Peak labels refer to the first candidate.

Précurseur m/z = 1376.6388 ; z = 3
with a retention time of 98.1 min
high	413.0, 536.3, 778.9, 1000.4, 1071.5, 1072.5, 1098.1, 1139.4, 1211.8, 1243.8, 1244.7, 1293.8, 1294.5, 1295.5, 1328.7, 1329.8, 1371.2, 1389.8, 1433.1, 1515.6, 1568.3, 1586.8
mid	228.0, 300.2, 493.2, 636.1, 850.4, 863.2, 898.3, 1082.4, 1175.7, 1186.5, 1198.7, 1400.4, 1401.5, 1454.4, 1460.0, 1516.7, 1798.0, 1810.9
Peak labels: 300.2 -> b3+, 493.2 -> y5+, 536.3 -> b5+, 850.4 -> b9+, 1082.4 -> b11+, 1186.5 -> b21++, 1243.8 -> y34+++, 1328.7 -> y13+, 1329.8 -> y13+ isotope, 1400.4 -> b25++
Match: IGEVHDGAATMDWMEQEQERGITITSAATTAFWSGMAK with an M+1 precursor
Match confidence: tentative, 50%
Measured neutral mass: 4126.895 Da (M+1 peak)

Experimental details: Proteins were digested with trypsin. Acquisition details: instrument Orbitrap Fusion, fragmentation HCD. Fragments were measured at unit resolution, so match them within 0.5 m/z.